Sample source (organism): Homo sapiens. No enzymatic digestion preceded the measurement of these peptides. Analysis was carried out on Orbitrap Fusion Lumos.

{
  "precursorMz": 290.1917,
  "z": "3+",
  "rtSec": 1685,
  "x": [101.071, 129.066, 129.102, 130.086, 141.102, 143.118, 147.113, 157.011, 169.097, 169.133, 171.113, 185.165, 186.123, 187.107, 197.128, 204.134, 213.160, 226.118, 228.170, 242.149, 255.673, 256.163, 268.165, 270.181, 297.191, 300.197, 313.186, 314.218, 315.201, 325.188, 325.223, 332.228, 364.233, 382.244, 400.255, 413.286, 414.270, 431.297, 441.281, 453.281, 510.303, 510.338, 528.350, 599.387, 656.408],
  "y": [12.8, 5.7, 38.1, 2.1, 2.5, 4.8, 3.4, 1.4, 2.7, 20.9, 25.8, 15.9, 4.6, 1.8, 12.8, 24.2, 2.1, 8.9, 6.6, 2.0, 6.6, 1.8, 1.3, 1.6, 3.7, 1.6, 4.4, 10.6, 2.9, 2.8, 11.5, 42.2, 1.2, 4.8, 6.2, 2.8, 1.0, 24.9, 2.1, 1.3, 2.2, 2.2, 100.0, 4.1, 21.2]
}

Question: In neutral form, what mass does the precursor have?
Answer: Neutral mass: 867.553 Da; formula: (m/z − 1.00728) × 3.

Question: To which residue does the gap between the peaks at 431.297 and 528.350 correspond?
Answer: The peaks are 97.053 apart, matching proline (P) with residue mass 97.053.

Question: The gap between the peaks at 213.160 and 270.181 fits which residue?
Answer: The match is glycine (G): gap 57.021, residue mass 57.021.

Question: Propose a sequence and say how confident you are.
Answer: {"VLGAPVKGK": 0.99}

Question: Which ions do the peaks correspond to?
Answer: 147.113 y1 | 204.134 y2 | 332.228 y3 | 431.297 y4 | 528.350 y5 | 599.387 y6 | 300.197 y6^2 | 656.408 y7 | 213.160 b2 | 270.181 b3 | 129.102 y1-H2O | 130.086 y1-NH3 | 186.123 y2-H2O | 187.107 y2-NH3 | 314.218 y3-H2O | 315.201 y3-NH3 | 413.286 y4-H2O | 414.270 y4-NH3 | 256.163 y5-NH3^2 | 185.165 a2 | 101.071 GA-CO internal | 129.066 GA internal | 141.102 AP-CO internal | 143.118 LG-CO internal | 169.097 AP internal | 169.133 PV-CO internal | 171.113 LG internal | 197.128 PV internal | 226.118 GAP internal | 228.170 VK internal | 242.149 LGA internal | 268.165 APV internal | 325.188 GAPV internal | 325.223 PVK internal | 382.244 PVKG internal

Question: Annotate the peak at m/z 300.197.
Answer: Peak at m/z 300.197, assigned y6^2: the last 6 residues (APVKGK), charge 2+.

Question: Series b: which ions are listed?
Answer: b2 and b3.